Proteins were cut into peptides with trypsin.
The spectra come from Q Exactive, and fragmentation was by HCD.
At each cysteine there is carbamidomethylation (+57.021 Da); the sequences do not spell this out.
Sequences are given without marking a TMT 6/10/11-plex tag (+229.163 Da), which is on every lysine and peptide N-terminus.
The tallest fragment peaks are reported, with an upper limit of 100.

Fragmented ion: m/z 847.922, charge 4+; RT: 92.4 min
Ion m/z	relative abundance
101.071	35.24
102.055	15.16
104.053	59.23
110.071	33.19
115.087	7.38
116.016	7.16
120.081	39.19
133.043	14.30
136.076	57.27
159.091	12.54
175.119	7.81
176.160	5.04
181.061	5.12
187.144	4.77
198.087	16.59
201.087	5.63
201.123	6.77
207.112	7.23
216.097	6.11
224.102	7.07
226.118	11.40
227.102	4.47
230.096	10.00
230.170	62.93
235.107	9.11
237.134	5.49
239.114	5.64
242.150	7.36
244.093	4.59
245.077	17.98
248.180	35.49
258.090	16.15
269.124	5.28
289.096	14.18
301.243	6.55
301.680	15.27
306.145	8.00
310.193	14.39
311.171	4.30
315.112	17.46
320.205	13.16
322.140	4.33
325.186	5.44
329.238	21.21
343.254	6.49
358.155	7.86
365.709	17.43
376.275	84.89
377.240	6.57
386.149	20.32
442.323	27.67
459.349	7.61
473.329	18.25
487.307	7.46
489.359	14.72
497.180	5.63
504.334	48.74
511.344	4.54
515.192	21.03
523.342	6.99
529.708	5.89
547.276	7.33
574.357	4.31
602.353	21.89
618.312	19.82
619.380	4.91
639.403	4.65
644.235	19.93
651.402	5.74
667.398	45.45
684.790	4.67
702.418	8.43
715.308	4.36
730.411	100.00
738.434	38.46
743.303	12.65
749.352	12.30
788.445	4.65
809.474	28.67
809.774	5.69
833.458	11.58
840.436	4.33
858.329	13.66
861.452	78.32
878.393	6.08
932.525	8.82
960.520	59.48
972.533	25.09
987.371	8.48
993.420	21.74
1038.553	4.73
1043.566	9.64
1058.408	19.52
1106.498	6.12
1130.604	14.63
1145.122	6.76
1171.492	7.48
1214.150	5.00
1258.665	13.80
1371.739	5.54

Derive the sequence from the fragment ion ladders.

The uncharged mass of the precursor at m/z 847.922 (4+) is 3387.659 Da.

y ladder as read from the C-terminus, with water plus a proton (19.018) as the base:
y1 376.275: +357.257 = K(+229.16)
y2 504.334: +128.059 = Q
y3 667.398: +163.064 = Y
y4 738.434: +71.036 = A
y5 809.474: +71.040 = A
y6 972.533: +163.059 = Y
y7 1043.566: +71.033 = A
y8 1130.604: +87.038 = S
y9 1258.665: +128.061 = Q
y10 1371.739: +113.074 = L/I
Mass difference, last y ion to MH+: 2016.93 = a gap (residues unknown)

The b series goes from the N-terminus, and its starting value is a proton (1.007):
b1 329.238: +328.231 = V with the terminal +229.16
b2 442.323: +113.085 = L/I
b3 602.353: +160.030 = C(+57.02)
b4 730.411: +128.058 = Q
b5 861.452: +131.041 = M
b6 960.520: +99.068 = V

Across the two ladders, b 960.520 to the complement of y 1371.739: 1057.41 = a gap (residues unknown)

Together the steps give VLCQMV(1057.41 Da)LQSAYAAYQK, with each open stretch written as its mass. Read L as L or I.

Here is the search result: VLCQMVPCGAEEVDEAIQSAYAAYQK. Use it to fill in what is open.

The gap of 1057.41 is PC[+57.0215]GAEEVDEA, calculated 1057.402.
Peptide mass: 3387.655 Da (calculated).

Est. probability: 99%
Peak identities: Imm-Q (101.071) | Imm-E (102.055) | Imm-M (104.053) | Imm-C(cam) (133.043) | Imm-Y (136.076) | QS-H2O internal (198.087) | AE internal (201.087) | AY-CO internal (207.112) | QS internal (216.097) | PC-CO internal (230.096) | tag ion (230.170) | AY internal (235.107) | IQ internal (242.150) | DE internal (245.077) | PC internal (258.090) | CQ internal (289.096) | a1 (301.243) | AYA internal (306.145) | PCG internal (315.112) | SAY internal (322.140) | b1 (329.238) | y1 (376.275) | PCGA internal (386.149) | b2 (442.323) | y2-NH3 (487.307) | y2 (504.334) | PCGAE internal (515.192) | a3 (574.357) | b3 (602.353) | PCGAEE internal (644.235) | y3 (667.398) | a4 (702.418) | b4 (730.411) | y4 (738.434) | y5 (809.474) | a5 (833.458) | b5 (861.452) | a6 (932.525) | b6 (960.520) | y6 (972.533) | y7 (1043.566) | y8 (1130.604) | y9 (1258.665) | y10 (1371.739)